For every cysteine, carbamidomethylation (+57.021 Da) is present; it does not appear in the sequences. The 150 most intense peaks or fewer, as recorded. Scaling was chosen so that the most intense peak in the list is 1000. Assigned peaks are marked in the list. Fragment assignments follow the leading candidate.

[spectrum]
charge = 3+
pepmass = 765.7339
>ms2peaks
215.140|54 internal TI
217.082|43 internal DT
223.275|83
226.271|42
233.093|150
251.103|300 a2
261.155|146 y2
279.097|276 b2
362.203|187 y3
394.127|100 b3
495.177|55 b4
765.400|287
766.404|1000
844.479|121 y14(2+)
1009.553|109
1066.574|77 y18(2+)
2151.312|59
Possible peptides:
#1 YDDTIETQLRPLVEFLTNK (prob. 90%)
Modifications: none | Formula: C103H163N25O34 | Error: +0.2 ppm | Share of listed intensity explained: 44% | Cleavages seen: 7 of 18 | Taxon: Nitrososphaera viennensis | Residues whose order the peaks leave open: E6-L16, N18-K19

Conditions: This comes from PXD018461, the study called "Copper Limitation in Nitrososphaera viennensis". Taxonomy: Nitrososphaera viennensis EN76. Experimental condition: strain: EN76; material: cells; treatment: copper limitation (TETA chelator); time: 13 days; extract: TRIzol protein extract. The digest was prepared with trypsin. Instrument of acquisition: Q Exactive Plus. Fragment peaks have been charge-reduced to 1+ wherever their charge could be determined.